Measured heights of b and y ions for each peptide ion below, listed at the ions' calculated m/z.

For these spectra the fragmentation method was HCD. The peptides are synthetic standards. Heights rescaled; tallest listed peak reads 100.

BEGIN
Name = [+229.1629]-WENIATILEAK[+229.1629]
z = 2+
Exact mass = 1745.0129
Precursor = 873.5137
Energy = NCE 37
#	Product m/z	Relative intensity	label
1	376.276	62	y1
2	416.250	49	b1
3	447.313	80	y2
4	545.292	63	b2
5	576.355	45	y3
6	659.335	100	b3
7	689.440	57	y4
8	772.419	63	b4
9	802.524	28	y5
10	843.456	59	b5
11	903.571	42	y6
12	944.504	62	b6
13	974.608	66	y7
14	1057.588	39	b7
15	1087.692	16	y8
16	1170.672	28	b8
17	1201.735	24	y9
18	1299.715	27	b9
19	1330.778	23	y10
20	1370.752	12	b10
END

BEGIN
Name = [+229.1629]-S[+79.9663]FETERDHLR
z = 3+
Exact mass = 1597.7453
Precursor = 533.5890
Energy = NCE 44
#	Product m/z	Relative intensity	label
1	175.119	100	y1
2	213.135	6	y3^2
3	270.648	2	y4^2
4	288.203	18	y2
5	348.699	14	y5^2
6	397.169	8	b1
7	413.220	2	y6^2
8	425.262	79	y3
9	463.744	11	y7^2
10	528.265	6	y8^2
11	540.289	20	y4
12	544.237	1	b2
13	587.753	4	b7^2
14	601.799	3	y9^2
15	1059.471	2	b6
END

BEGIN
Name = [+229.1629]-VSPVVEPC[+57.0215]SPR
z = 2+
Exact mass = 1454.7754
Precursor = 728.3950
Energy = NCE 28
#	Product m/z	Relative intensity	label
1	175.119	6	y1
2	272.172	12	y2
3	329.239	100	b1
4	359.204	6	y3
5	416.271	79	b2
6	520.763	1	y9^2
7	564.279	3	y10^2
8	612.392	14	b4
9	616.287	92	y5
10	711.460	18	b5
11	745.330	9	y6
12	840.503	59	b6
13	844.398	7	y7
14	943.467	2	y8
15	1040.519	32	y9
16	1097.586	3	b8
17	1127.551	39	y10
18	1184.618	4	b9
END

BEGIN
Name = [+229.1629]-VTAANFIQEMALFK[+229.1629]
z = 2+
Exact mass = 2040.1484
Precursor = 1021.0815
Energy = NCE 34
#	Product m/z	Relative intensity	label
1	329.239	94	b1
2	376.276	100	y1
3	430.286	53	b2
4	501.323	53	b3
5	523.344	82	y2
6	572.361	53	b4
7	636.428	47	y3
8	686.403	47	b5
9	707.465	35	y4
10	833.472	47	b6
11	838.506	29	y5
12	946.556	35	b7
13	967.548	18	y6
14	1074.615	18	b8
15	1095.607	24	y7
16	1203.657	18	b9
17	1208.691	18	y8
18	1334.698	6	b10
19	1355.760	6	y9
20	1405.735	12	b11
21	1469.802	6	y10
22	1518.819	6	b12
23	1540.839	6	y11
END

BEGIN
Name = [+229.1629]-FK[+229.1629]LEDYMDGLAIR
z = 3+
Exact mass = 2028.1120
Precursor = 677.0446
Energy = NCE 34
#	Product m/z	Relative intensity	label
1	175.119	48	y1
2	288.203	4	y2
3	359.240	4	y3
4	367.752	11	b2^2
5	377.239	5	b1
6	424.294	10	b3^2
7	472.324	1	y4
8	488.815	28	b4^2
9	529.346	85	y5
10	546.329	100	b5^2
11	627.860	18	b6^2
12	644.373	10	y6
13	693.381	8	b7^2
14	750.894	51	b8^2
15	775.413	6	y7
16	779.405	22	b9^2
17	826.948	6	y12^2
18	835.947	13	b10^2
19	871.465	17	b11^2
20	928.007	5	b12^2
21	1053.503	6	y9
22	1182.546	2	y10
23	1295.630	3	y11
END

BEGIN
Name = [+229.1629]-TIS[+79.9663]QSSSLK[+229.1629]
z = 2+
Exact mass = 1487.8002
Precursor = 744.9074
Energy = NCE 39
#	Product m/z	Relative intensity	label
1	331.218	76	b1
2	376.276	100	y1
3	444.302	27	b2
4	489.360	21	y2
5	576.392	21	y3
6	663.424	22	y4
7	750.456	30	y5
8	878.514	9	y6
END

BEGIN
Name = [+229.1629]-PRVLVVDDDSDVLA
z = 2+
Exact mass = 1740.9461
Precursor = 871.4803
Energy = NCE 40
#	Product m/z	Relative intensity	label
1	203.139	16	y2
2	483.324	9	b2
3	504.824	56	b7^2
4	562.337	38	b8^2
5	582.393	6	b3
6	619.851	73	b9^2
7	663.367	17	b10^2
8	695.477	13	b4
9	720.880	100	b11^2
10	794.545	18	b5
11	893.613	6	b6
12	1008.640	21	b7
13	1123.667	11	b8
14	1238.694	11	b9
15	1440.753	20	b11
END

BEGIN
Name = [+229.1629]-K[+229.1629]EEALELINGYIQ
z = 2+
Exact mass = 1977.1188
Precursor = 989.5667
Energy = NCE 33
#	Product m/z	Relative intensity	label
1	147.076	30	y1
2	260.160	36	y2
3	480.245	2	y4
4	579.842	62	b6^2
5	587.428	5	b1
6	594.288	3	y5
7	636.384	97	b7^2
8	692.926	60	b8^2
9	707.372	2	y6
10	716.471	4	b2
11	749.948	45	b9^2
12	778.458	100	b10^2
13	845.513	7	b3
14	859.990	35	b11^2
15	916.550	23	b4
16	1029.635	8	b5
17	1158.677	22	b6
18	1271.761	19	b7
19	1384.845	14	b8
20	1498.888	3	b9
21	1555.910	3	b10
22	1718.973	2	b11
END

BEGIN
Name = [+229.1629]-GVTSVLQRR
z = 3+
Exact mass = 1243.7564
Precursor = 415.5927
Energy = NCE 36
#	Product m/z	Relative intensity	label
1	175.119	85	y1
2	230.143	4	y3^2
3	286.685	4	y4^2
4	287.192	24	b1
5	331.220	6	y2
6	336.219	5	y5^2
7	379.735	5	y6^2
8	386.260	53	b2
9	430.259	13	y7^2
10	459.279	5	y3
11	479.793	5	y8^2
12	487.308	55	b3
13	572.363	13	y4
14	574.340	100	b4
15	671.431	6	y5
16	673.408	35	b5
17	758.463	7	y6
18	786.492	6	b6
19	859.511	7	y7
20	914.551	5	b7
END

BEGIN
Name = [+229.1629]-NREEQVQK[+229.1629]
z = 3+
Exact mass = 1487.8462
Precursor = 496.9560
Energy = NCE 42
#	Product m/z	Relative intensity	label
1	250.661	16	b2^2
2	315.182	13	b3^2
3	344.213	22	b1
4	376.276	100	y1
5	379.703	44	b4^2
6	443.733	46	b5^2
7	493.267	20	b6^2
8	504.334	98	y2
9	557.296	32	b7^2
10	603.403	26	y3
11	731.461	13	y4
12	758.399	16	b4
13	886.458	16	b5
END